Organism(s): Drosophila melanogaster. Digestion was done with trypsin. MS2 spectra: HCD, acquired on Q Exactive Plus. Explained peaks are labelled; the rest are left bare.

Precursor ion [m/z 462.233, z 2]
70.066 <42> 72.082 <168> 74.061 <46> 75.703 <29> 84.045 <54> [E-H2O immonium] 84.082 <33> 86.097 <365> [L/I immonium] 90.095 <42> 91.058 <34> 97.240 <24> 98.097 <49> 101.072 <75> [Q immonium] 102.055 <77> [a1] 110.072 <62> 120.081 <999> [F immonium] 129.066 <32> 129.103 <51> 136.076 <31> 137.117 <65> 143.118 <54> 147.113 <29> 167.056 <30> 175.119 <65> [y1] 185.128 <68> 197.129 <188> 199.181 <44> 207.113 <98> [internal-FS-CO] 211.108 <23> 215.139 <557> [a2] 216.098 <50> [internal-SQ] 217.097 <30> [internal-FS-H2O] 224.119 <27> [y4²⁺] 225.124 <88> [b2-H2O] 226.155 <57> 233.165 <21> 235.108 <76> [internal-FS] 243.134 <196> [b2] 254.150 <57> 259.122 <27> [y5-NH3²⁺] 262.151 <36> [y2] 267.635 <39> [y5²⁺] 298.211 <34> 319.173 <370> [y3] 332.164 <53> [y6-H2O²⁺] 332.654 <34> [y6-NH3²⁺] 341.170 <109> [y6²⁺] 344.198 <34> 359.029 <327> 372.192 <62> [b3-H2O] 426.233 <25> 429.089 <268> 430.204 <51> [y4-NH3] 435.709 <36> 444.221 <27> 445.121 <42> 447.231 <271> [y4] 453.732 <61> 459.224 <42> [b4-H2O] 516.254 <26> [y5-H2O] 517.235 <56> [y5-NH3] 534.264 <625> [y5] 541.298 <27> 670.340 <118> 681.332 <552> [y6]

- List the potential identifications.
  ELFSQGSR
Confidence in the match: 99%

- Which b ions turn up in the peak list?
  b2.

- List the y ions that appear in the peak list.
  y1, y2, y3, y4, y5 and y6.

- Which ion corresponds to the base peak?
  m/z 120.081 is due to F immonium, that is, the immonium ion of phenylalanine.